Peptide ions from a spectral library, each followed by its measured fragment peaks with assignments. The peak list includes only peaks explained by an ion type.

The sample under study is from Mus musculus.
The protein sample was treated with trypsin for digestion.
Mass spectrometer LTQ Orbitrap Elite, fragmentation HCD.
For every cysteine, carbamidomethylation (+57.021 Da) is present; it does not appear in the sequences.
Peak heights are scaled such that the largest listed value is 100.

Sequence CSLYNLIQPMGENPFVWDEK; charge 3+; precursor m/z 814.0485
1448.646 ... 100 <y12>, 1034.493 ... 39 <y8>, 920.448 ... 84 <y7>,
864.424 ... 28 <b7>, 847.401 ... 25 <b7-NH3>, 823.403 ... 17 <y6>,
780.356 ... 21 <y13-NH3 2+>, 779.855 ... 19 <y13-H2O 2+>, 751.344 ... 74 <b6>,
734.320 ... 49 <b6-NH3>, 724.828 ... 66 <y12 2+>, 676.324 ... 25 <y5>,
638.260 ... 32 <b5>, 621.231 ... 14 <b5-NH3>, 577.261 ... 64 <y4>,
529.208 ... 22 <internal-PMGEN>, 391.186 ... 27 <y3>, 361.154 ... 28 <b3>,
343.143 ... 21 <b3-H2O>, 341.219 ... 15 <internal-NLI>, 276.159 ... 16 <y2>,
258.144 ... 18 <y2-H2O>, 159.091 ... 23 <W immonium>, 147.112 ... 31 <y1>,
136.076 ... 69 <Y immonium>, 130.086 ... 14 <y1-NH3>, 129.102 ... 67 <y1-H2O>,
120.081 ... 65 <F immonium>
Estimated probability: 0.99